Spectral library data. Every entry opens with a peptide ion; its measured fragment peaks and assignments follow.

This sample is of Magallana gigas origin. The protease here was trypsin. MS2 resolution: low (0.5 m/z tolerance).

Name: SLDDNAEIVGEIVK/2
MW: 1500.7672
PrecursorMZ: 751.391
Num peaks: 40
359.40 9 y3
488.41 11 y4
528.25 9 b5-NH3
545.38 100 y5
546.39 11 y5 isotope
580.58 29
581.39 9
598.33 14 b6-H2O
599.34 17 b6-NH3
616.36 13 b6
637.17 11
644.47 77 y6
645.53 9 y6 isotope
710.30 9
727.38 14 b7-H2O
728.42 23 b7-NH3
733.48 19
739.28 18
742.20 39 prec-H2O 2+
743.01 12
757.58 23 y7
823.66 11
840.38 14 b8-H2O
841.44 17 b8-NH3
858.39 16 b8
872.69 21
873.57 12
886.56 63 y8
887.62 12 y8 isotope
905.86 55
906.72 16
939.42 19 b9-H2O
940.48 18
957.59 45 y9
958.54 12 y9 isotope
1071.68 13 y10
1186.67 10 y11
1301.69 28 y12
1302.73 10 y12 isotope
1355.70 12 b13
Certainty: high